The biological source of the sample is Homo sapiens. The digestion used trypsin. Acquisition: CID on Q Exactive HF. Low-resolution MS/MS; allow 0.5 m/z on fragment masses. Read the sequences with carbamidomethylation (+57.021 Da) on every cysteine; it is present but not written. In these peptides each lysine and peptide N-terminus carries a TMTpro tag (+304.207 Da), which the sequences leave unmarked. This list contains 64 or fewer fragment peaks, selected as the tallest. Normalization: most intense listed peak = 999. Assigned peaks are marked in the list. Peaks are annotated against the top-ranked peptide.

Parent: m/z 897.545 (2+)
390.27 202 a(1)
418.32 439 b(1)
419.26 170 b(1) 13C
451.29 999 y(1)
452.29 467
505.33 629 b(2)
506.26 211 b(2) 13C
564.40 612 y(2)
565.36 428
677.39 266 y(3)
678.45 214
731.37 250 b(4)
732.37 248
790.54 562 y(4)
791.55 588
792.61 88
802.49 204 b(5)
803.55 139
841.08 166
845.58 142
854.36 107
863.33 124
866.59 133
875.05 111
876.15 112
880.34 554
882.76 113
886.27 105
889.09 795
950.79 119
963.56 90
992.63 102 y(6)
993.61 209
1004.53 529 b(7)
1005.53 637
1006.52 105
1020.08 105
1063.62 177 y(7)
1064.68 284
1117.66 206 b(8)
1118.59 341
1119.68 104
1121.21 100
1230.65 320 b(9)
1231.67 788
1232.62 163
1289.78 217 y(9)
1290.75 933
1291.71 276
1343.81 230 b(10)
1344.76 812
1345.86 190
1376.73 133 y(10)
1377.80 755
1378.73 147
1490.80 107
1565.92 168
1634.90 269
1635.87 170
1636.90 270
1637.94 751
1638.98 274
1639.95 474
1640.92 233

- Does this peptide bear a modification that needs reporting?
  No, there is none to report.

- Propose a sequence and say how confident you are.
  LSPEASDLIIK
Posterior probability: 99%